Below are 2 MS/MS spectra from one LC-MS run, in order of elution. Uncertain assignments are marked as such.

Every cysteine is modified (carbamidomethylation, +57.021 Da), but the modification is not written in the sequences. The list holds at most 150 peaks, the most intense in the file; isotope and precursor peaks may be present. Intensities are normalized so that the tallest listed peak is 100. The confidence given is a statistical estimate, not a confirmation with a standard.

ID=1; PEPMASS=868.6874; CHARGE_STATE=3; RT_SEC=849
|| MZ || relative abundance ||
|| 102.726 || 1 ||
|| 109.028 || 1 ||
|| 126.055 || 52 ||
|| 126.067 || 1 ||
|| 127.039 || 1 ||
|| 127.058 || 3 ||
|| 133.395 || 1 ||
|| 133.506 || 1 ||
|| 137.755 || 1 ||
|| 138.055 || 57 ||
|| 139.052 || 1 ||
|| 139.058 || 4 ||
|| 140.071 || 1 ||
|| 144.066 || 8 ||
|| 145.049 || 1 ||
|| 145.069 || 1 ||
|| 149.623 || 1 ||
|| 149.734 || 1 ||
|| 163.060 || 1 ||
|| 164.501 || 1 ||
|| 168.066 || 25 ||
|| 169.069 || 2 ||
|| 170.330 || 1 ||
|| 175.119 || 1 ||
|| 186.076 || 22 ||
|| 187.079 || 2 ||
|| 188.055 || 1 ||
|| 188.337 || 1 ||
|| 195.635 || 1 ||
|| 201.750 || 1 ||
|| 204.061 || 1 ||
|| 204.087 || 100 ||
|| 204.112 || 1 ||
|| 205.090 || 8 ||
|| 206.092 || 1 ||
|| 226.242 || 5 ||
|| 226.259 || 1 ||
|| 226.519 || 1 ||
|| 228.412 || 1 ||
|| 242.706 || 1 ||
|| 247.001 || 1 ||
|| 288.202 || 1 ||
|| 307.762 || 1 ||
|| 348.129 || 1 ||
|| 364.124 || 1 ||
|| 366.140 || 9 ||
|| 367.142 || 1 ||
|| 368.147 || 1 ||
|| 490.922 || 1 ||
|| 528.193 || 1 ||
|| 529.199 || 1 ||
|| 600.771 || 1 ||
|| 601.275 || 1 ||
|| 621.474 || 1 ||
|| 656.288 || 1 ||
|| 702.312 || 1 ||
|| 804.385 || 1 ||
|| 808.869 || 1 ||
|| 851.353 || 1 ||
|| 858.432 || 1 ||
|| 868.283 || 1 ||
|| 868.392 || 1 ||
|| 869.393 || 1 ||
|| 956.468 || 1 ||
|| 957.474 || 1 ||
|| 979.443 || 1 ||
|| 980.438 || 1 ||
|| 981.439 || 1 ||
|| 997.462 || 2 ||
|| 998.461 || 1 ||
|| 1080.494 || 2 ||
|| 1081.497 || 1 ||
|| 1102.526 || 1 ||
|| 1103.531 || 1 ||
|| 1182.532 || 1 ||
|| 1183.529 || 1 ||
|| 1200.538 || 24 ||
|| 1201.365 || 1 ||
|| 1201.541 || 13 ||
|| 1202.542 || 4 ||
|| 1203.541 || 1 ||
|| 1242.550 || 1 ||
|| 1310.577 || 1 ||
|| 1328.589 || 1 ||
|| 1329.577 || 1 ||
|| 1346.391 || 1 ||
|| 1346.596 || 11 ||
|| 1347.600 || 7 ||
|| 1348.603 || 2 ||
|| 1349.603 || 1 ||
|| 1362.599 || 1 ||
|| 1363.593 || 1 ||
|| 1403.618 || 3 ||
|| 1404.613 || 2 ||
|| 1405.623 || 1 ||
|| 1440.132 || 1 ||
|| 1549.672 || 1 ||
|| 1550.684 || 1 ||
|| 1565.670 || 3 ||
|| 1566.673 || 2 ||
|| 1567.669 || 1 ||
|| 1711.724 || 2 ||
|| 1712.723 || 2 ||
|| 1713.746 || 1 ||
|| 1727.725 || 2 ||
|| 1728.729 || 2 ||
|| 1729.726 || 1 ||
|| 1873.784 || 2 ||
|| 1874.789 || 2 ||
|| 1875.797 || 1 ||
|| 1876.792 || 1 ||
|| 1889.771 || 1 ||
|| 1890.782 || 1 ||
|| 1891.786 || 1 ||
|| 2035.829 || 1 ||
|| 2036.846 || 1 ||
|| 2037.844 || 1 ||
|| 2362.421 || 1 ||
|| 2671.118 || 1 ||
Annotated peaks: no ion series assigned
Leading candidate: unidentified
Observed mass: 2603.040 Da

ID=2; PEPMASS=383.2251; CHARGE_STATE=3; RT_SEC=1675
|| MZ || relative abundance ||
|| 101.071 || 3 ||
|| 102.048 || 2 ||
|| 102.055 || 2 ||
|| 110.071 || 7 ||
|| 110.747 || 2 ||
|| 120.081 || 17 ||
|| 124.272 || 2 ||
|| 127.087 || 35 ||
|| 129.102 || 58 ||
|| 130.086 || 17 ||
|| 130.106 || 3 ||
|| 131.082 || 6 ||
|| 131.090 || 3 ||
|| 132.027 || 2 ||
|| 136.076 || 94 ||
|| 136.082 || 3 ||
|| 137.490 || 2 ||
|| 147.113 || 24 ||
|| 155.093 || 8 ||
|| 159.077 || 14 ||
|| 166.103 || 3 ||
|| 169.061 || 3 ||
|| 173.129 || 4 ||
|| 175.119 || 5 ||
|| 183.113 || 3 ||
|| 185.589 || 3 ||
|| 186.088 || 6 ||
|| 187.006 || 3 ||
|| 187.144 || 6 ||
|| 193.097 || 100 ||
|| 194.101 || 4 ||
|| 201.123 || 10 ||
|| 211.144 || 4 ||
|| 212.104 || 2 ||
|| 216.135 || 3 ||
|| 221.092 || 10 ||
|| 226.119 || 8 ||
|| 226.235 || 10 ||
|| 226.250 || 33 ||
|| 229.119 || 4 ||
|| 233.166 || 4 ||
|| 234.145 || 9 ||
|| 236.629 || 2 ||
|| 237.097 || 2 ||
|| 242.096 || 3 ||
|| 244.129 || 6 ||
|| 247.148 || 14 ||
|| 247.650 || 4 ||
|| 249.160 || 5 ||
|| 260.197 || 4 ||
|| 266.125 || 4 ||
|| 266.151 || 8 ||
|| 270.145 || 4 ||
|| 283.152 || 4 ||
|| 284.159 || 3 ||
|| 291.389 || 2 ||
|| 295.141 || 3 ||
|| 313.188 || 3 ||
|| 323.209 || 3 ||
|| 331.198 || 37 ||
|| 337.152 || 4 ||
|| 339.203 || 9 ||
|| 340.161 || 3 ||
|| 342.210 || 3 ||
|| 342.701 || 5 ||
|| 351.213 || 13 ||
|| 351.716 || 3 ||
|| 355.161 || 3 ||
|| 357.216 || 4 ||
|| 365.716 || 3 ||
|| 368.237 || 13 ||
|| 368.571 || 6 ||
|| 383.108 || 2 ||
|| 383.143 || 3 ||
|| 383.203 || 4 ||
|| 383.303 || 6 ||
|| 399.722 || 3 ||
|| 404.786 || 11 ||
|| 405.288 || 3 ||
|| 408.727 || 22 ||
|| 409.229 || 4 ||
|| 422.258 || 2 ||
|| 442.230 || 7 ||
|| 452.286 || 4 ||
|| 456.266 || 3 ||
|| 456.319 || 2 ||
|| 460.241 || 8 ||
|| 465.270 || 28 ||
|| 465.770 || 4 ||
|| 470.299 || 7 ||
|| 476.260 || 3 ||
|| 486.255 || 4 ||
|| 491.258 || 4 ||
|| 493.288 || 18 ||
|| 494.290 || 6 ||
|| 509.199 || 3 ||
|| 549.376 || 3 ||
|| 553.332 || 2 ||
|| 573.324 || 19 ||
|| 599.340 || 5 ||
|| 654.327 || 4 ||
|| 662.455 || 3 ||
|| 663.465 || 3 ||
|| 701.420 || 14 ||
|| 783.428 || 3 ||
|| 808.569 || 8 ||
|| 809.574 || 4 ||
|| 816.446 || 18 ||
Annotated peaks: no ion series assigned
Leading candidate: unassigned
Observed mass: 1146.653 Da
Part of the spectrum fits: GYLDKLEPSK, 3+, precursor 383.88. Ions: y1 147.113, b2 221.092, y2 234.145, y3 331.198, y4 460.241, y5 573.324, y6 701.420, y7 816.446

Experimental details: The sample material stems from Homo sapiens. Experimental condition: material: spinal cord. Enzyme: trypsin. Spectra from Orbitrap Exploris 480, fragmentation method HCD.